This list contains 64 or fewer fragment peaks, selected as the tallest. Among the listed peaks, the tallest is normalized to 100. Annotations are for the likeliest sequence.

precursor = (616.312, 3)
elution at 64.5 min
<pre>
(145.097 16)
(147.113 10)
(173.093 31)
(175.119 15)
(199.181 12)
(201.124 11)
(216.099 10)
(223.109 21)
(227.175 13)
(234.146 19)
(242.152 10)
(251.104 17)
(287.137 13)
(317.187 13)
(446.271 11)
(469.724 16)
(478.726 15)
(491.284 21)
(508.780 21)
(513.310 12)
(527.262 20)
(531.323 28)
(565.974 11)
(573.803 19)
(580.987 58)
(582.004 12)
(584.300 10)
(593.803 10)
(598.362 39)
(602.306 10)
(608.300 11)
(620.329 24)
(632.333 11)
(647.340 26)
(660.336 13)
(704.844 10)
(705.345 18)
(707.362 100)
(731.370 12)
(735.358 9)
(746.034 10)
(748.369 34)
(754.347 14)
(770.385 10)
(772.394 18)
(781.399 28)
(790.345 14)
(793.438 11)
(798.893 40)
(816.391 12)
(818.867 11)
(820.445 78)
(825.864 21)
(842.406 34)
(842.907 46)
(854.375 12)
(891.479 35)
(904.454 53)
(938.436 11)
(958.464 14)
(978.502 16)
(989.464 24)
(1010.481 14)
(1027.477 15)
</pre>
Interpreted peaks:
147.113  y1
234.146  y2
491.284  y5
620.329  y6
707.362  y7
820.445  y8
891.479  y9
978.502  y10
173.093  b2
287.137  b3
584.300  b6
1027.477  b11
772.394  y16-NH3(2+)
938.436  b10-H2O
145.097  a2
Sequence: TANPSLGNNSALSESGLSK
Probability correct: 0.99
Elemental formula: C75H127N23O31
Matched intensity: 31%
Precursor neutral mass: 1845.914 Da
Peptide ends: one end was not made by the enzyme
Order not fixed by the main ion series: T1-A2, P4-L6, G7-N9, S15-L17

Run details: The sample is from Arabidopsis thaliana. Proteins were subjected to digestion with trypsin.